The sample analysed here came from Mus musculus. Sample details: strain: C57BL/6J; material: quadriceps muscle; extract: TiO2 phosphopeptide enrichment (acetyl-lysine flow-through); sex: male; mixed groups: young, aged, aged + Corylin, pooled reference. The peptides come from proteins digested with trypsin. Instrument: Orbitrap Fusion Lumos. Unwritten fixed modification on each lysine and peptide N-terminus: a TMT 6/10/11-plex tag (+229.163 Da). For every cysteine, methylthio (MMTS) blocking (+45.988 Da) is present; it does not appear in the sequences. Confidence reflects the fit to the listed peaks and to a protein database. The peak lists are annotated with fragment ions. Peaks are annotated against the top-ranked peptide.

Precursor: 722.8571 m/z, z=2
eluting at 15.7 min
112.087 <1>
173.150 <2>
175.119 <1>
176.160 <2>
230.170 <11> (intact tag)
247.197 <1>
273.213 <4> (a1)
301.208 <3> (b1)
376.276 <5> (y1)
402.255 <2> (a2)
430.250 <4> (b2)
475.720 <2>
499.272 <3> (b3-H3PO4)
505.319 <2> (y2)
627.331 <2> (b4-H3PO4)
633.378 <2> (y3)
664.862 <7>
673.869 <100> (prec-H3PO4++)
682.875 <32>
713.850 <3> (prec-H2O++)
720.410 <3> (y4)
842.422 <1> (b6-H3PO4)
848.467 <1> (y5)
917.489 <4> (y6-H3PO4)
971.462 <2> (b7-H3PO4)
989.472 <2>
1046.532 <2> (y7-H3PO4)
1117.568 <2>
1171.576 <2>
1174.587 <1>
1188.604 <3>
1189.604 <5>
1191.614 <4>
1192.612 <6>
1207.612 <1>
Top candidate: AES(ph)QSQEK
Estimated confidence: almost certain
Calculated mass: 1443.7012 Da | Protein: SH3 and PX domain-containing protein 2A (Sh3pxd2a, O89032) | Observed mass: 1443.700 Da